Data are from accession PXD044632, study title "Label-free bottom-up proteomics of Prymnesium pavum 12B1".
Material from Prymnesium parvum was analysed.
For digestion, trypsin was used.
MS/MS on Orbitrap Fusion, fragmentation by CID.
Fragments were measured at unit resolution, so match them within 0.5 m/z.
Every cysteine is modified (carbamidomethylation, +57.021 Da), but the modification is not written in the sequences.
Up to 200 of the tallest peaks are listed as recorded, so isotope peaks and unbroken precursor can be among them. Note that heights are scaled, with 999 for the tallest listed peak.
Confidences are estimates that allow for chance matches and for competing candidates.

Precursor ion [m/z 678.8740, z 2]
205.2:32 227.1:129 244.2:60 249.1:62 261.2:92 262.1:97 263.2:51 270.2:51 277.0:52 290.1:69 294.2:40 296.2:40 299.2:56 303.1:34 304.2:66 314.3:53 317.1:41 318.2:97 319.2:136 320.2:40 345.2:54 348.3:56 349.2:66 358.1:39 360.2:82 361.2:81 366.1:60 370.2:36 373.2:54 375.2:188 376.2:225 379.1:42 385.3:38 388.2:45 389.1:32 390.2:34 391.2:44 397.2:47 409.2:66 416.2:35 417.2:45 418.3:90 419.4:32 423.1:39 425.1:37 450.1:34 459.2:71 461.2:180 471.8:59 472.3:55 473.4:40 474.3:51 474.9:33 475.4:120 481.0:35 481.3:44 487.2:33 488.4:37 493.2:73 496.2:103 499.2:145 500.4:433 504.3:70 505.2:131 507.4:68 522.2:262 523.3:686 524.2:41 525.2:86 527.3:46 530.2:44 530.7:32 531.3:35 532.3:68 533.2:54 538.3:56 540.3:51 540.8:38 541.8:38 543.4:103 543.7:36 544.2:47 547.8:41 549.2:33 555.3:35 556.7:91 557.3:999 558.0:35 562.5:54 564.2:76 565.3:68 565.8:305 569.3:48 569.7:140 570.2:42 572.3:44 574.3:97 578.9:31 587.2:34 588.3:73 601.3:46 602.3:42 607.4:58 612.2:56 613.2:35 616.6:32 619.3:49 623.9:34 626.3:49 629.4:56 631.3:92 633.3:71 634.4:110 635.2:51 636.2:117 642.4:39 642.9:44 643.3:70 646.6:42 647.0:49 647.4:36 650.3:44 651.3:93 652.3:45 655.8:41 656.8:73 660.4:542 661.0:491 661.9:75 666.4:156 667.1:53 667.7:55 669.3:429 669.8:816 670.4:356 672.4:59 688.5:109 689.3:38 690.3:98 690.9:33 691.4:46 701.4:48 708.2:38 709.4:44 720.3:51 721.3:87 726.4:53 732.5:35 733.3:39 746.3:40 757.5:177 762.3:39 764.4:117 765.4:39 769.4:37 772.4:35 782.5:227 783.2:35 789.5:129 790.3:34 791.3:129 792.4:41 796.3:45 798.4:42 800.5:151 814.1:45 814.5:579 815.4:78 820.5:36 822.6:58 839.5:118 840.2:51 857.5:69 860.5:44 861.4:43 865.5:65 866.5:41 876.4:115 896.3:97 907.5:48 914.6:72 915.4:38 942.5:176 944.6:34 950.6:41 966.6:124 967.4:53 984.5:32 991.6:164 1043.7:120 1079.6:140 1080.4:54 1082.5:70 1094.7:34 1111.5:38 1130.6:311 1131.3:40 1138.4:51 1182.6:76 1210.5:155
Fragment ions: 290.1 = y2 +DR, 500.4 = y4 +PL, 557.3 = y5 +G, 757.5 = y7 +SI, 814.5 = y8 +G, 942.5 = y9 +Q, 1043.7 = y10 +T, 522.2 = y10++, 1130.6 = y11 +S, 565.8 = y11++, 227.1 = b2 +LL, 314.3 = b3 +S, 543.4 = b5 +TQ, 800.5 = b8 +GSI, 857.5 = b9 +G, 1182.6 = b12 +PLD, 385.3 = y3-H2O, 296.2 = b3-H2O, 782.5 = b8-H2O, 839.5 = b9-H2O, 669.8 = p-H2O++, 815.4 = y8 13C
Match: LLSTQGSIGPLDR
Probability correct: 0.99
Mods: none | Formula: C58H101N17O20 | Precursor mass error: -5.5 ppm | Explained intensity: 29% | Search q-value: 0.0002 | Source protein: Tyrosine specific protein phosphatases domain-containing protein (AB1Y20_017587, A0AB34JM10) | Organism: Prymnesium parvum | Residues the ladder does not order: S7-I8, P10-L11